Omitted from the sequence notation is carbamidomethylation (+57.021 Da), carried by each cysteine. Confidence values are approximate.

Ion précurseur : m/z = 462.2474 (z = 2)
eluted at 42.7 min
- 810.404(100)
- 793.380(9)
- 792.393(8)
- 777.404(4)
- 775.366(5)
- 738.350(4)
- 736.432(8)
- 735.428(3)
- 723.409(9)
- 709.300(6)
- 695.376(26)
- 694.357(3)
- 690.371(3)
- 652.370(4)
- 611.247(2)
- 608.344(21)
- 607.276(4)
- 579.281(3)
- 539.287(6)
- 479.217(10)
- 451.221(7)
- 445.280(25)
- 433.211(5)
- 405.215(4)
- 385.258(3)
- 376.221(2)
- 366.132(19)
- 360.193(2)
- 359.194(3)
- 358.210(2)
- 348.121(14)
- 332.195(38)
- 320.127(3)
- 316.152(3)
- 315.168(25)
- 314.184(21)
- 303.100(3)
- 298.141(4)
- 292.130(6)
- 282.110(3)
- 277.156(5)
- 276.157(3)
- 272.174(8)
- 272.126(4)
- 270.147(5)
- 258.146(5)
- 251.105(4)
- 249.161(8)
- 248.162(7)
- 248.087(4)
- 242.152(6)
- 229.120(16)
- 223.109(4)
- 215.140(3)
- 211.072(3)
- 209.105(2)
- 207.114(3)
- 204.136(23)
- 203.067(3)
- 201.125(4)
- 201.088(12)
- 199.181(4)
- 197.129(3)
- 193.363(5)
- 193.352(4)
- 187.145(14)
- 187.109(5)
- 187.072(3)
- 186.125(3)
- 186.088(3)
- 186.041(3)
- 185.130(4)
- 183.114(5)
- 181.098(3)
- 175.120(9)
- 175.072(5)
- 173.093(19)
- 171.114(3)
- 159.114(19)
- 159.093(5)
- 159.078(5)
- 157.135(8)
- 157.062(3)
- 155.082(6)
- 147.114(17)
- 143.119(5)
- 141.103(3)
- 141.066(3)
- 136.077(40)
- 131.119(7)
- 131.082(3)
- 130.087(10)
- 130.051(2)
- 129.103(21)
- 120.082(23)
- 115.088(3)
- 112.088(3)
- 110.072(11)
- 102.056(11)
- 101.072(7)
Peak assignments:
147.114,y1 +K
204.136,y2 +G
332.195,y3 +Q
445.280,y4 +I
608.344,y5 +Y
695.376,y6 +S
810.404,y7 +N(deam)
229.120,b2 +LN(deam)
316.152,b3 +S
479.217,b4 +Y
129.103,y1-H2O
130.087,y1-NH3
186.125,y2-H2O
187.109,y2-NH3
314.184,y3-H2O
315.168,y3-NH3
792.393,y7-H2O
793.380,y7-NH3
298.141,b3-H2O
201.125,a2
451.221,a4
175.072,internal-N(deam)S-CO
186.088,internal-QG
203.067,internal-N(deam)S
223.109,internal-SY-CO
242.152,internal-IQ
249.161,internal-YI-CO
251.105,internal-SY
277.156,internal-YI
348.121,internal-N(deam)SY-H2O
366.132,internal-N(deam)SY
405.215,internal-YIQ
101.072,imm(Q)
136.077,imm(Y)
Putative IDs:
* LN(deam)SYIQGK [0.99]
Modified residues: deamidation on N2; Taxon: Homo sapiens

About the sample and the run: Species sampled: Homo sapiens. Sample conditions: material: saliva; clinical group: healthy. Peptides were produced with trypsin as the protease. Peptides were fragmented with HCD.